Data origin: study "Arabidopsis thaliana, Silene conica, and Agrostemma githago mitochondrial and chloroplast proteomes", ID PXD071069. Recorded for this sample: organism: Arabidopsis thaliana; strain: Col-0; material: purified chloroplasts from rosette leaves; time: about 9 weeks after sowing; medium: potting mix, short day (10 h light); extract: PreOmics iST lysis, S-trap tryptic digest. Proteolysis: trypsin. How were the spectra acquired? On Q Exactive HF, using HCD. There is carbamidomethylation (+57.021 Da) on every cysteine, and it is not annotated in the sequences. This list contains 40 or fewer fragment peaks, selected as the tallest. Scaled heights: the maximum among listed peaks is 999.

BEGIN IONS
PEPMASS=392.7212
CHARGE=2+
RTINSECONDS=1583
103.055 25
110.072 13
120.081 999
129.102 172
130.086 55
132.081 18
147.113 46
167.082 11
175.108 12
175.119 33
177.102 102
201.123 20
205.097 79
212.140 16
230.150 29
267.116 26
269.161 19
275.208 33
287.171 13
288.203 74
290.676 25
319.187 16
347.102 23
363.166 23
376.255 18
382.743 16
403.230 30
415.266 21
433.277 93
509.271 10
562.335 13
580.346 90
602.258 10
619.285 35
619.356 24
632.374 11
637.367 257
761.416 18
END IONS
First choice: FGFGTKK
Assignment confidence: very high
Monoisotopic mass: 783.4279 Da | Bonds covered: 6 of 6 | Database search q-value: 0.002 | Precursor neutral mass: 783.428 Da
Interpreted peaks:
mz,ion
120.081,imm. F
129.102,y1-H2O
130.086,y1-NH3
147.113,y1
177.102,a2
205.097,b2
212.140,int. TK-H2O
230.150,int. TK
269.161,int. GTK-H2O
275.208,y2
287.171,int. GTK
290.676,y5 2+
319.187,y6 2+
363.166,int. GFGT
376.255,y3
415.266,y4-H2O
433.277,y4
562.335,y5-H2O
580.346,y5
619.356,y6-H2O
637.367,y6